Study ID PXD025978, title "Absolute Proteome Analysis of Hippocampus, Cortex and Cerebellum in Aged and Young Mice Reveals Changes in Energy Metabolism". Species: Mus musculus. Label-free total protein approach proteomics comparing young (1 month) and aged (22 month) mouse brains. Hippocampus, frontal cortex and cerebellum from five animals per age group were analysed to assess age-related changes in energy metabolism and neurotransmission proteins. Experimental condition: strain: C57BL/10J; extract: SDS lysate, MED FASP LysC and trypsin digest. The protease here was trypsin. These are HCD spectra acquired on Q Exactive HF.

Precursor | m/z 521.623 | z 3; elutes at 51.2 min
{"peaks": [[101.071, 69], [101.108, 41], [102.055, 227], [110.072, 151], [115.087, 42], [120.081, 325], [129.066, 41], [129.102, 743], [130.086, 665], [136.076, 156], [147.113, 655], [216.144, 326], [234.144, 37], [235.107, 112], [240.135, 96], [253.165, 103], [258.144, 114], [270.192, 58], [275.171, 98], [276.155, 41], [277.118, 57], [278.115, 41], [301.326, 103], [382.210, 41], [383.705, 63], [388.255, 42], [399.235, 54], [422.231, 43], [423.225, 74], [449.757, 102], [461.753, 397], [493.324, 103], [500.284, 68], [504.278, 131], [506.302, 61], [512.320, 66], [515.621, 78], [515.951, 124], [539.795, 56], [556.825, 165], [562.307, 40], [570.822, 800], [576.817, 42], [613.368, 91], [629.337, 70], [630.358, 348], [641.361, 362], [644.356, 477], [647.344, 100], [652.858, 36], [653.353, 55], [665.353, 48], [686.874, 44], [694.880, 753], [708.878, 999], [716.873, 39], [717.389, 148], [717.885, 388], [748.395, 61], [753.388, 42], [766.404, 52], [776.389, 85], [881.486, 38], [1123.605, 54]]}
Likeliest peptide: IRELETRLEFEK 0.99
Elemental formula: C69H115N19O22 | Theoretical neutral mass: 1561.8464 Da | Share of listed intensity explained: 64% | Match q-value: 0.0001 | Species: Mus musculus | Residues the ladder does not order: I1-R2, T6-R7
Fragment assignments: 101.108 immonium K, 102.055 immonium E, 120.081 immonium F, 129.102 y1-H2O, 130.086 y1-NH3, 147.113 y1, 253.165 b2-NH3, 258.144 y2-H2O, 270.192 b2, 276.155 y2, 277.118 EF internal, 382.210 b3-NH3, 399.235 b3, 423.225 y3, 449.757 b7^2, 461.753 y7^2, 500.284 LETR internal, 506.302 b8^2, 512.320 b4, 515.621 prec-H2O^3, 515.951 prec-NH3^3, 562.307 b9-NH3^2, 570.822 b9^2, 613.368 a5, 641.361 b5, 644.356 b10^2, 647.344 y10^2, 665.353 y5, 708.878 b11^2, 716.873 y11-NH3^2, 881.486 b7-NH3, 1123.605 b9-NH3